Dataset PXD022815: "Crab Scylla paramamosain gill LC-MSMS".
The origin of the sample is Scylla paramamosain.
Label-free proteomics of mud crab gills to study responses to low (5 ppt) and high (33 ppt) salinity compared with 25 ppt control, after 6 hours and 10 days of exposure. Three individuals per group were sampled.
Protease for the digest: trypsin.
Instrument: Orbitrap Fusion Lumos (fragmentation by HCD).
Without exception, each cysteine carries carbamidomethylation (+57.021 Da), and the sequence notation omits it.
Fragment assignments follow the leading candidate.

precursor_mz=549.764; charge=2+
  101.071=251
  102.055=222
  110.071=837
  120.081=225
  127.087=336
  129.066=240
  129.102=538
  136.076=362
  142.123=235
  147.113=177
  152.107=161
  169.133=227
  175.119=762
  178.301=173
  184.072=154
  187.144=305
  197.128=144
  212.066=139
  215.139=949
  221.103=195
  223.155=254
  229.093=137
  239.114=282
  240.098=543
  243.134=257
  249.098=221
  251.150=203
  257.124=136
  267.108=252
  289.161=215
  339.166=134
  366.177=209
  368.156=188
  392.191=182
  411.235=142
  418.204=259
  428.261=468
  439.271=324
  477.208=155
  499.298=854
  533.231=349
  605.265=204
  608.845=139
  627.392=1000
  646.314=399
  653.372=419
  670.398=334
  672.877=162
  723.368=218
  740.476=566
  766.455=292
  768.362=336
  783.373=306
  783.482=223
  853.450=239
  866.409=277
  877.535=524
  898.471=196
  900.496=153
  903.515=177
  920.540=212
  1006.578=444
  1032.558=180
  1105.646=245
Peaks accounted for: imm(Q) 101.071 | imm(F) 120.081 | y1-H2O 129.102 | imm(Y) 136.076 | y1 147.113 | b2-NH3 212.066 | b2 229.093 | y6 723.368
Suggested sequence: NNFYQDGIK (toss-up)
Precursor neutral mass: 1097.513 Da